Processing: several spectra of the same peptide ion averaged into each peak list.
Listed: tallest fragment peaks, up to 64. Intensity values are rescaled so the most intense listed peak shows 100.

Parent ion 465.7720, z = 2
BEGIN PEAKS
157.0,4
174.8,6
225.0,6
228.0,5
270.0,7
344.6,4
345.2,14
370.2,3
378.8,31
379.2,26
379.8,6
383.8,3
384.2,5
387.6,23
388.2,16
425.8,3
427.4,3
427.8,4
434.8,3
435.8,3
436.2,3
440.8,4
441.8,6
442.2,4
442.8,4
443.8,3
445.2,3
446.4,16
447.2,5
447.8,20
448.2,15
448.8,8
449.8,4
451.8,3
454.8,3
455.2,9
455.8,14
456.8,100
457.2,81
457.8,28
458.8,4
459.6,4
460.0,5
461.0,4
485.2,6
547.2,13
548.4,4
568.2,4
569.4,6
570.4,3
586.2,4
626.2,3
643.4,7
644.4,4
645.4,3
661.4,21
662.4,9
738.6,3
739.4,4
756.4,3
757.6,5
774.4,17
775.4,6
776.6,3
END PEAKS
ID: GVLNTTGLR
Conf.: confident
Cleavages seen: 5 of 8; Organism: Danio rerio; Residues whose order the peaks leave open: G1-V2, G7-R9
Peak annotations:
y3	345.2
y4	446.4
y5	547.2
y6	661.4
y7	774.4
y7²⁺	387.6
b4	384.2
b5	485.2
b6	586.2
y7-H2O²⁺	378.8
b6-H2O	568.2
b7-NH3	626.2
b8-NH3	739.4
precursor-H2O²⁺	456.8
y4 13C	447.2
y6 13C	662.4
y7 13C	775.4

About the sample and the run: The sample is from Danio rerio. Fragmentation by CID. Expect fragment mass errors of up to 0.5 m/z.